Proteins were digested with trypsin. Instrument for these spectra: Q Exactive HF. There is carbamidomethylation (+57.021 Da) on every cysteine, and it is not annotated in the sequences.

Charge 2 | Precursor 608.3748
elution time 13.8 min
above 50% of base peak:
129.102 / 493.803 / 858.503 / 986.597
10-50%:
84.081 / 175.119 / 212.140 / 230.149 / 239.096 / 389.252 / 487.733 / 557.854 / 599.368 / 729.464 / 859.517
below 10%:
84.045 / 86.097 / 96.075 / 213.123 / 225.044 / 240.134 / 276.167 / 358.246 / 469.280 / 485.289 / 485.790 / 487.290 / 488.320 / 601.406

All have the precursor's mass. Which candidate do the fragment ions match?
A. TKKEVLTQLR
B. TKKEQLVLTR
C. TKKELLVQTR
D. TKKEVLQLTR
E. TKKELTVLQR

Option B, TKKEQLVLTR.

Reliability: 99%
Assignments:
* 84.045 = imm(E-18)
* 84.081 = imm(K-17)
* 86.097 = imm(L/I)
* 175.119 = y1
* 212.140 = b2-18
* 213.123 = b2-17
* 230.149 = b2
* 276.167 = y2
* 358.246 = b3
* 389.252 = y3
* 469.280 = b4-18
* 485.289 = y8-17^2
* 485.790 = y8-17^2 isotope
* 487.290 = b4
* 488.320 = y4
* 493.803 = y8^2
* 557.854 = y9^2
* 599.368 = precursor-18^2
* 601.406 = y5
* 729.464 = y6
* 858.503 = y7
* 986.597 = y8